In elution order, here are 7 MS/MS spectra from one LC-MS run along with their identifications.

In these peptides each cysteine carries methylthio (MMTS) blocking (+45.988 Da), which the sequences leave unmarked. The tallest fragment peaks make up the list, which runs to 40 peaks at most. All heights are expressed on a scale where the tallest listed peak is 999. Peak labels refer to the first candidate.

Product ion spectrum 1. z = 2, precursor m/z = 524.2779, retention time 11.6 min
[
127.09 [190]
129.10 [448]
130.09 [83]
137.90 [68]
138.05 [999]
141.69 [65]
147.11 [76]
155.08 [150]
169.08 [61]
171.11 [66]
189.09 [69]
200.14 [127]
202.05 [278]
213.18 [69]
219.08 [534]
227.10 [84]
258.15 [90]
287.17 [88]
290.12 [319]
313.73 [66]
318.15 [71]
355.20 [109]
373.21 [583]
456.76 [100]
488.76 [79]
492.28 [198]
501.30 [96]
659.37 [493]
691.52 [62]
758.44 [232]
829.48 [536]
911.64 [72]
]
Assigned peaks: y_1 (147.11) | y_3 (373.21) | y_4 (501.30) | y_6 (659.37) | y_7 (758.44) | y_8 (829.48) | y_9^2+ (488.76) | b_2 (219.08) | b_3 (290.12) | y_1-H2O (129.10) | y_1-NH3 (130.09) | y_2-H2O (258.15) | y_3-H2O (355.20) | y_9-CH4SO^2+ (456.76) | b_2-CH4SO (155.08) | parent-CH4SO^2+ (492.28) | AV internal (171.11) | AK internal (200.14) | PE internal (227.10) | SAK internal (287.17)
Leading candidate: AM(+15.99)AVSAKPEK
Confidence: confident
Bond coverage: 7 of 9 | Taxon: Marchantia polymorpha | Measured neutral mass: 1046.541 Da

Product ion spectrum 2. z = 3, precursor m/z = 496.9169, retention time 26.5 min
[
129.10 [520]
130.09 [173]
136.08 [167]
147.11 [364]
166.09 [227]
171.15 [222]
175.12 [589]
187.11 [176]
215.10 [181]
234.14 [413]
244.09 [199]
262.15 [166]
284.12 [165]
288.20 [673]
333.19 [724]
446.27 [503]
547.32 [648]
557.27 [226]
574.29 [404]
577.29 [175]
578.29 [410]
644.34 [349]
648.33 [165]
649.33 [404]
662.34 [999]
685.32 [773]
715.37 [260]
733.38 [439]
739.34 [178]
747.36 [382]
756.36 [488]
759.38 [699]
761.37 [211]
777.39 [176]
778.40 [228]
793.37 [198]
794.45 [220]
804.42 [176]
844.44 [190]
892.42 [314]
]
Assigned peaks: y_1 (175.12) | y_2 (262.15) | y_3 (333.19) | y_4 (446.27) | y_5 (547.32) | y_6 (662.34) | y_7 (733.38) | y_8 (804.42) | b_6 (557.27) | b_7 (685.32) | b_8 (756.36) | y_6-H2O (644.34) | y_7-H2O (715.37) | b_8-NH3 (739.34)
Leading candidate: KGEQGGQAADTLASR
Confidence: confident
Bond coverage: 9 of 14 | Taxon: Marchantia polymorpha | Measured neutral mass: 1487.729 Da

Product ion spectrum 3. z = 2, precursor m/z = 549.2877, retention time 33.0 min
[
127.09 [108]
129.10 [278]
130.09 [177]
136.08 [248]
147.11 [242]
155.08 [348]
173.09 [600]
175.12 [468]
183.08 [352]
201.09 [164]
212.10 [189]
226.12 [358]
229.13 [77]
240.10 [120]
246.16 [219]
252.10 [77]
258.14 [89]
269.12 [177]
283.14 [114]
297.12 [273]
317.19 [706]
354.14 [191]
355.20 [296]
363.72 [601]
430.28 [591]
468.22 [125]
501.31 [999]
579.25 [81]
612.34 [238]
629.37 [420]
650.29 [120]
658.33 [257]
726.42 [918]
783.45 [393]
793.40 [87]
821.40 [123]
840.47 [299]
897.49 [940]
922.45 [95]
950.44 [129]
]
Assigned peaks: y_1 (175.12) | y_2 (246.16) | y_3 (317.19) | y_4 (430.28) | y_5 (501.31) | y_6 (629.37) | y_7 (726.42) | y_7^2+ (363.72) | y_8 (783.45) | y_9 (840.47) | y_10 (897.49) | b_2 (201.09) | y_2-NH3 (229.13) | y_6-NH3 (612.34) | y_7-NH3^2+ (355.20) | b_2-H2O (183.08) | b_3-H2O (240.10) | b_4-H2O (297.12) | b_5-H2O (354.14) | b_7-H2O (579.25) | b_8-H2O (650.29) | a_2 (173.09) | GP-CO internal (127.09) | GP internal (155.08) | GGP internal (212.10) | PQ internal (226.12) | GGGP internal (269.12) | GPQ internal (283.14)
Leading candidate: EAGGGPQAIAAR
Confidence: confident
Bond coverage: 10 of 11 | Taxon: Marchantia polymorpha | Measured neutral mass: 1096.561 Da

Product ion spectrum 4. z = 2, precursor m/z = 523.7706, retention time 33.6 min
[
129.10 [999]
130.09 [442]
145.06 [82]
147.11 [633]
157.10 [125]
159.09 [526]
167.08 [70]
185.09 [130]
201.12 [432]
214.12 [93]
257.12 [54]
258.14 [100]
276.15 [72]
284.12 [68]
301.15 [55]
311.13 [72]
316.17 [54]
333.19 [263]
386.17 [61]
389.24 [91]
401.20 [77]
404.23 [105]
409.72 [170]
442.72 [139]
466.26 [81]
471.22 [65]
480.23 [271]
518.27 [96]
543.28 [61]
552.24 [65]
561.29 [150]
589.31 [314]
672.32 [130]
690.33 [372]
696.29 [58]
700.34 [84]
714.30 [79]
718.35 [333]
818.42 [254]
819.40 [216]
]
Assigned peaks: y_1 (147.11) | y_2 (276.15) | y_3 (389.24) | y_5 (561.29) | y_6 (690.33) | y_7 (818.42) | y_7^2+ (409.72) | y_8^2+ (466.26) | b_5 (543.28) | y_1-H2O (129.10) | y_1-NH3 (130.09) | y_2-H2O (258.14) | y_6-H2O (672.32) | y_7-NH3^2+ (401.20) | a_2 (201.12)
Leading candidate: DLKEGDLEK
Confidence: confident
Bond coverage: 8 of 8 | Taxon: Marchantia polymorpha | Measured neutral mass: 1045.527 Da

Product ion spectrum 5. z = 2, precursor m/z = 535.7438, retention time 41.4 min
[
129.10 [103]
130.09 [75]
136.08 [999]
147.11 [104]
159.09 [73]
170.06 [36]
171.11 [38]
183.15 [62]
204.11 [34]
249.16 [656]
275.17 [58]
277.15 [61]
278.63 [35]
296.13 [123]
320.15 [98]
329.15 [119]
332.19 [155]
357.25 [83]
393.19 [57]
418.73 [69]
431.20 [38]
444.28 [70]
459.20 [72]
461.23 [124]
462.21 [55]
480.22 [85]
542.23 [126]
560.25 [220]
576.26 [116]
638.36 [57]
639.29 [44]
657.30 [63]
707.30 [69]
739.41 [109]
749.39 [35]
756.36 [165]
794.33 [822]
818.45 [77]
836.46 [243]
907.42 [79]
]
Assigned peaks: y_1 (147.11) | y_3 (275.17) | y_4 (332.19) | y_5 (461.23) | y_6 (576.26) | y_7 (707.30) | y_8 (794.33) | y_9 (907.42) | b_2 (277.15) | y_1-H2O (129.10) | y_1-NH3 (130.09) | a_2 (249.16) | imm(Y) (136.08)
Leading candidate: YISMDEGGAK
Confidence: confident
Bond coverage: 8 of 9 | Taxon: Marchantia polymorpha | Measured neutral mass: 1069.473 Da
Probably co-isolated: TGHYTPIPTGHSPLK/3 at m/z 535.95, with b_3 (296.13) | y_3 (357.25) | y_4 (444.28) | b_4 (459.20) | b_5 (560.25) | y_6 (638.36) | b_6 (657.30) | y_7 (739.41) | y_8 (836.46)

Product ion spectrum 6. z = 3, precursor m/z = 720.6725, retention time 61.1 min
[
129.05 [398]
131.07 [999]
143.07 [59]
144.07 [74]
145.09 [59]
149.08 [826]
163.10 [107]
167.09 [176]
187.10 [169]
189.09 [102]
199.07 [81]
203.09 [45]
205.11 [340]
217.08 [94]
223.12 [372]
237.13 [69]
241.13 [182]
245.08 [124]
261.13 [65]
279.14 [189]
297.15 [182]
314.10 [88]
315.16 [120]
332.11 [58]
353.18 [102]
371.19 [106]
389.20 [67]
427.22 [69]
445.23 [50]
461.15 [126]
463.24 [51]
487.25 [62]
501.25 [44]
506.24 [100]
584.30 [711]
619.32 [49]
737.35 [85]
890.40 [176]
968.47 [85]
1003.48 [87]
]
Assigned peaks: y_4 (487.25) | y_5 (584.30) | y_9 (968.47) | y_14^2+ (737.35) | b_2 (217.08) | b_3 (332.11) | b_4 (461.15) | b_2-H2O (199.07) | b_3-H2O (314.10) | a_2 (189.09) | PAAHE internal (506.24)
Leading candidate: DTDEILPAAHEPTADPPQDK
Confidence: probable
Bond coverage: 7 of 19 | Taxon: Marchantia polymorpha | Measured neutral mass: 2158.996 Da

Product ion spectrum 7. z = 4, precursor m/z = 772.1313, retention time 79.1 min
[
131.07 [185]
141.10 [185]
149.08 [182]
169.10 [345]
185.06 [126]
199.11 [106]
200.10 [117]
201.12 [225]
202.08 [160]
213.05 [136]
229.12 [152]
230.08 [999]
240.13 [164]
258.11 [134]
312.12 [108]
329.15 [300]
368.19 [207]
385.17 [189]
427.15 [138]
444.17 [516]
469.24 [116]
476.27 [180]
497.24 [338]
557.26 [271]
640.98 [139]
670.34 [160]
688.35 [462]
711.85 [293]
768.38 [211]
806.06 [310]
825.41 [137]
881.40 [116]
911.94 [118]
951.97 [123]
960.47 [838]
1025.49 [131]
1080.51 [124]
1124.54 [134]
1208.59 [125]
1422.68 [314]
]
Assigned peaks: y_4 (476.27) | y_6 (688.35) | y_7 (825.41) | y_12 (1422.68) | y_12^2+ (711.85) | y_13^2+ (768.38) | y_16^2+ (911.94) | y_17^2+ (960.47) | y_20^2+ (1124.54) | y_22^2+ (1208.59) | y_22^3+ (806.06) | b_2 (230.08) | b_3 (329.15) | b_4 (444.17) | b_5 (557.26) | b_6 (670.34) | y_19-NH3^2+ (1080.51) | b_2-NH3 (213.05) | b_3-NH3 (312.12) | b_4-NH3 (427.15) | a_2 (202.08) | PA-CO internal (141.10) | PA internal (169.10) | PT internal (199.11) | AQ internal (200.10) | DI-CO internal (201.12) | DI internal (229.12) | PAA internal (240.13) | QE internal (258.11) | PAAQ internal (368.19) | PTAD internal (385.17) | PQDK internal (469.24) | PAAQE internal (497.24)
Leading candidate: DNVDILPAAQEPTADLPQDKEHPDTLDK
Confidence: probable
Bond coverage: 13 of 27 | Taxon: Marchantia polymorpha | Measured neutral mass: 3084.496 Da

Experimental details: The biological material was derived from Marchantia polymorpha. The peptides result from digestion with trypsin. Run on Orbitrap Exploris 480, fragmented with HCD.